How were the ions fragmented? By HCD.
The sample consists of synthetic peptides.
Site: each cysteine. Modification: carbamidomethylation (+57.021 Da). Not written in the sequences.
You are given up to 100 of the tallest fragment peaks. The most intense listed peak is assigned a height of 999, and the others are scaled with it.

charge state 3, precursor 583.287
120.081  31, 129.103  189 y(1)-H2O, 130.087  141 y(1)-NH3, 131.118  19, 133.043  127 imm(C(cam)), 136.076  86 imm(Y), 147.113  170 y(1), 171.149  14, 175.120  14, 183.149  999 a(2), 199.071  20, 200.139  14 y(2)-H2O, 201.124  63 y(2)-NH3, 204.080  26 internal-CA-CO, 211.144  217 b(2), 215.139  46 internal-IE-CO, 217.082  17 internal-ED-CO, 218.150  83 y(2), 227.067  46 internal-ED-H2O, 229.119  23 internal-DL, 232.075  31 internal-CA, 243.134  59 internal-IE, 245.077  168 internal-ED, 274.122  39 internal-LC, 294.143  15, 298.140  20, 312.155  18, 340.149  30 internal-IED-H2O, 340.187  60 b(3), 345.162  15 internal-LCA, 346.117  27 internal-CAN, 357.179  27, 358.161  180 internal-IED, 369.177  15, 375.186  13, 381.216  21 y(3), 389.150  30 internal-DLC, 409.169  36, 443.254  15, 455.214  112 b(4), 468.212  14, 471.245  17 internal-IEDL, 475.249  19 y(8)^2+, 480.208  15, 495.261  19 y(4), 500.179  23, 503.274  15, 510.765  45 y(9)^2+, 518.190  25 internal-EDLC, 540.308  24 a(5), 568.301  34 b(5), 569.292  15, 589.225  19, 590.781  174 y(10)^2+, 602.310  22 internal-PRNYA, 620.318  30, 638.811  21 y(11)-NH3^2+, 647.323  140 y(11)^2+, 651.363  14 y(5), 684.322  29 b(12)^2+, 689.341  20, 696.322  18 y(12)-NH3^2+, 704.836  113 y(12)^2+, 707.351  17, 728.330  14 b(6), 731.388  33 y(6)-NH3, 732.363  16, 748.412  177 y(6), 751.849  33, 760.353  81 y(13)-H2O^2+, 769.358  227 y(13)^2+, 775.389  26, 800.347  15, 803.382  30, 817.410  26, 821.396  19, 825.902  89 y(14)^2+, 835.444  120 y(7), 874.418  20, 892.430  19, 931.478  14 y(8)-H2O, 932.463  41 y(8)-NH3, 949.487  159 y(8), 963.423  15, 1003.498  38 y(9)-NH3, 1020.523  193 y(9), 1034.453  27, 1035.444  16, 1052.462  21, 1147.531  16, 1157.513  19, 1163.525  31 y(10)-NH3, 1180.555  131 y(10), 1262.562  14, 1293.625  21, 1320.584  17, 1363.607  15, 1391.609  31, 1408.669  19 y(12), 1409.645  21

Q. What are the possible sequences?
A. PIEDLCANSPRNYAK
Conf.: very high
Lower-ranked matches: none found

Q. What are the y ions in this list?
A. y1, y2, y3, y4, y5, y6, y7, y8, y9, y10, y11, y12, y13 and y14.

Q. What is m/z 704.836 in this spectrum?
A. Ion: y(12)^2+. m/z: 704.836. Corresponds to the last 12 residues (DLCANSPRNYAK), charge 2+.

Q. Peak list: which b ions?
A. b2, b3, b4, b5, b6 and b12.

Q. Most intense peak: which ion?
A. What appears at m/z 183.149 is a(2), namely the first 2 residues (PI), charge 1+, minus CO.